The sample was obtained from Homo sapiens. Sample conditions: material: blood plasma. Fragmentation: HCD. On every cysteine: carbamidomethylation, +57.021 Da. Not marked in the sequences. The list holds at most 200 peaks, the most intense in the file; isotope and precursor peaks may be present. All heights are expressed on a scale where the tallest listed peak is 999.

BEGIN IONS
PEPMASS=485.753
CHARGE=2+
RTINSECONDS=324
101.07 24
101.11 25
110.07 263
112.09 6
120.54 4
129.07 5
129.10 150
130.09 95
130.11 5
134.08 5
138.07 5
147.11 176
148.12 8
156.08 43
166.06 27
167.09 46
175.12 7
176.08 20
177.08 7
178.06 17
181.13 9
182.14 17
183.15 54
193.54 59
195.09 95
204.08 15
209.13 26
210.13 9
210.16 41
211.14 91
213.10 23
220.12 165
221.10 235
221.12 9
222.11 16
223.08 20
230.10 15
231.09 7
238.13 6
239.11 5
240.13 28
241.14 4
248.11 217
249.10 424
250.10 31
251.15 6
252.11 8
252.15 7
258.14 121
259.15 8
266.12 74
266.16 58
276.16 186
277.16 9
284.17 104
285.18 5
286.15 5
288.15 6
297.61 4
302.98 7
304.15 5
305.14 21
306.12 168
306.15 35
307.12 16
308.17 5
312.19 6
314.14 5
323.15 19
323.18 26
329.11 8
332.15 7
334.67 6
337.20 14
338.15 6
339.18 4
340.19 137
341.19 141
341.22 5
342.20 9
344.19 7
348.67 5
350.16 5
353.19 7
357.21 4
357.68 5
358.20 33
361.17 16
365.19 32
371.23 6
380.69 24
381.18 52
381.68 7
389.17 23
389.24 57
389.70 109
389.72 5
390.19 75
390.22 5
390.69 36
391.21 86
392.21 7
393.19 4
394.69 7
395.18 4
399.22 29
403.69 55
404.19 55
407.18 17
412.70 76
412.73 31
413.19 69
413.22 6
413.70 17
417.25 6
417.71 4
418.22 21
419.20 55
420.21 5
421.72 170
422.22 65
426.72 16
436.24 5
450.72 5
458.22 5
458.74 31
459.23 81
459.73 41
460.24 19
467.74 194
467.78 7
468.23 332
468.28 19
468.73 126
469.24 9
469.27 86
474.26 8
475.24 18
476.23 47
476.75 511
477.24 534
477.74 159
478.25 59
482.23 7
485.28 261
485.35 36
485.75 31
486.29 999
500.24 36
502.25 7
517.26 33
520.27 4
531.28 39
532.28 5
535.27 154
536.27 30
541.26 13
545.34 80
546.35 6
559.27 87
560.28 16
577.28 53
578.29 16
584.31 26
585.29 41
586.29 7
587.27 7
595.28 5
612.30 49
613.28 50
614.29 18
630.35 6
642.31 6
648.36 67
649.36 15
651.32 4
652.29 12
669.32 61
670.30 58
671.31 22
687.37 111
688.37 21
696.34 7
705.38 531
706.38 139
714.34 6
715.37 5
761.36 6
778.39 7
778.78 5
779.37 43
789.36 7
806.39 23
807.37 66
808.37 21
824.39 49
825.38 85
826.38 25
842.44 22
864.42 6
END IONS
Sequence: QHGLGHGHK (99%)
Modifications: none
Formula: C41H63N17O11
Monoisotopic mass: 969.4893 Da
Bonds covered: 8 of 8
Protein match: Kininogen-1 (KNG1, P01042)
Neutral mass: 969.491 Da
Residues the ladder does not order: none
Peak identities:
- a1, 101.07
- K immonium, 101.11
- H immonium, 110.07
- y1-H2O, 129.10
- y1-NH3, 130.09
- y1-H2O isotope, 130.11
- y1, 147.11
- y1 isotope, 148.12
- HG-CO internal, 167.09
- HG internal, 195.09
- a2, 238.13
- b2-H2O, 248.11
- b2-NH3, 249.10
- b2-NH3 isotope, 250.10
- GHG internal, 252.11
- b2, 266.12
- y2-H2O, 266.16
- y2, 284.17
- y2 isotope, 285.18
- b3-H2O, 305.14
- b3-NH3, 306.12
- b3-NH3 isotope, 307.12
- HGL internal, 308.17
- b3, 323.15
- y3-H2O, 323.18
- HGH internal, 332.15
- y3, 341.19
- y3 isotope, 342.20
- y7++, 353.19
- HGLG internal, 365.19
- GHGH internal, 389.17
- b8-H2O++, 403.69
- b8-NH3++, 404.19
- b8++, 412.70
- b4-H2O, 418.22
- b4-NH3, 419.20
- b4-NH3 isotope, 420.21
- y8++, 421.72
- y4-H2O, 460.24
- b5-H2O, 475.24
- b5-NH3, 476.23
- p-H2O++, 476.75
- p-NH3++, 477.24
- p-NH3++ isotope, 477.74
- y4, 478.25
- p++, 485.75
- y5, 535.27
- y5 isotope, 536.27
- b6-H2O, 612.30
- b6-NH3, 613.28
- b6-NH3 isotope, 614.29
- y6, 648.36
- y6 isotope, 649.36
- b7-H2O, 669.32
- b7-NH3, 670.30
- b7-NH3 isotope, 671.31
- y7, 705.38
- y7 isotope, 706.38
- b8-H2O, 806.39
- b8-NH3, 807.37
- b8-NH3 isotope, 808.37
- b8, 824.39
- y8, 842.44